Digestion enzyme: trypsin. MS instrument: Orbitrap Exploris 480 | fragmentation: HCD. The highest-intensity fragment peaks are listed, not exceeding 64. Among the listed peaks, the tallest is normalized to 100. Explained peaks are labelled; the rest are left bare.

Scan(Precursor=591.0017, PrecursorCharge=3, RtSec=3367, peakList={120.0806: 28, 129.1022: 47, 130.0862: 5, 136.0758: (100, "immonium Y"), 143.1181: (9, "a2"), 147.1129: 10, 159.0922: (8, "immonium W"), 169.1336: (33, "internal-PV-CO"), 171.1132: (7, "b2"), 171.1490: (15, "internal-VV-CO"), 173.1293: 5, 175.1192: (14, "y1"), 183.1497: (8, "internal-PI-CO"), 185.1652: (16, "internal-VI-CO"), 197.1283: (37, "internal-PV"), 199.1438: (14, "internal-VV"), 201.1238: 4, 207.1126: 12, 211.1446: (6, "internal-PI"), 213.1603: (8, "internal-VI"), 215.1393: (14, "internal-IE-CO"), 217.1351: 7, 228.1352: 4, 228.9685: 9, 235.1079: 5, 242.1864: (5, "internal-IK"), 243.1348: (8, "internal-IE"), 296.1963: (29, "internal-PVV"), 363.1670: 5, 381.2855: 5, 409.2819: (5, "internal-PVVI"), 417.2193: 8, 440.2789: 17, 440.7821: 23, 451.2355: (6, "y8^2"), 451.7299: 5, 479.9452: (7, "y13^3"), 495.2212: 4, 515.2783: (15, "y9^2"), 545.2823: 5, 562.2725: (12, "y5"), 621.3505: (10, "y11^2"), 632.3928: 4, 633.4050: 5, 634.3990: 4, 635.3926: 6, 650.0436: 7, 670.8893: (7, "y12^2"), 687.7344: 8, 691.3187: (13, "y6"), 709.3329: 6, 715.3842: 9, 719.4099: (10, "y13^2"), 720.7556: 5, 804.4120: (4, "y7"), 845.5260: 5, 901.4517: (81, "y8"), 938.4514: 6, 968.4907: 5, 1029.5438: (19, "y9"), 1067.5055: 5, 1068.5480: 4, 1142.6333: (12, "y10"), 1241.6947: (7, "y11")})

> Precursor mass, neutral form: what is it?
1769.983 Da, from (m/z − 1.00728) × 3.

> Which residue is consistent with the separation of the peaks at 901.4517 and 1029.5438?
The two peaks differ by 128.0921; this matches lysine (K), residue mass 128.0950.

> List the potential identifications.
LGYPVVIKPIEGSWGR
Chance of being right: 0.99